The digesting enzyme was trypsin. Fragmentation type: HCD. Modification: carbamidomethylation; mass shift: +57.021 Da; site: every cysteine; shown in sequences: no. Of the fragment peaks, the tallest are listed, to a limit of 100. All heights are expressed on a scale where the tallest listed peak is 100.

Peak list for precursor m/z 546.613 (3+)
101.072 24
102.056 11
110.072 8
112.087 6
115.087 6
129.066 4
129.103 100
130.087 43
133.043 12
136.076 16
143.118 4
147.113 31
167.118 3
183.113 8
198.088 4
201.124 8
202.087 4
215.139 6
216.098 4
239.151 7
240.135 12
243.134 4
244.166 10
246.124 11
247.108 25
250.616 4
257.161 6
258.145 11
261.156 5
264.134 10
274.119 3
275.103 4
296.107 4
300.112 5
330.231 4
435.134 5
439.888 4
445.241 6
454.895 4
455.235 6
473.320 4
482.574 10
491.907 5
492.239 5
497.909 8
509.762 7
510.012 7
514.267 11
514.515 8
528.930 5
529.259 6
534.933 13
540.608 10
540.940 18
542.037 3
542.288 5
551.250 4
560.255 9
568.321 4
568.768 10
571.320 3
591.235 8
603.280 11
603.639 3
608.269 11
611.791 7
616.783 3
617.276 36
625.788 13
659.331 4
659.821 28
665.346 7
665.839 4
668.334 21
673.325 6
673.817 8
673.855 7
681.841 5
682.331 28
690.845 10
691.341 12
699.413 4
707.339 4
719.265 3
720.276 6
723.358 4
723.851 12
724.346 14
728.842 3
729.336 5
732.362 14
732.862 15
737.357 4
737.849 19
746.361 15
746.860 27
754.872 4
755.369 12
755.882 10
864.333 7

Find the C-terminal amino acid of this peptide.
K = lysine.

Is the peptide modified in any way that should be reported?
None to report.

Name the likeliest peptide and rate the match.
QYCRESGVRNLQK
ID confidence: very strong

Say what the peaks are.
147.113 -> y1; 673.855 -> y11 2+; 568.768 -> b9 2+; 625.788 -> b10 2+; 682.331 -> b11 2+; 746.361 -> b12 2+; 129.103 -> y1-H2O; 130.087 -> y1-NH3; 257.161 -> y2-H2O; 258.145 -> y2-NH3; 274.119 -> b2-H2O; 275.103 -> b2-NH3; 435.134 -> b3-NH3; 591.235 -> b4-NH3; 720.276 -> b5-NH3; 864.333 -> b7-NH3; 560.255 -> b9-NH3 2+; 616.783 -> b10-H2O 2+; 617.276 -> b10-NH3 2+; 673.325 -> b11-H2O 2+; 673.817 -> b11-NH3 2+; 737.357 -> b12-H2O 2+; 737.849 -> b12-NH3 2+; 101.072 -> a1; 264.134 -> a2; 540.608 -> p-H2O 3+; 540.940 -> p-NH3 3+; 102.056 -> E immonium; 112.087 -> R-NH3 immonium; 133.043 -> C(cam) immonium; 136.076 -> Y immonium; 746.860 -> b12 2+ iso1

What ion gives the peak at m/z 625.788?
It is b10 2+ at m/z 625.788: the first 10 residues (QYCRESGVRN), charge 2+.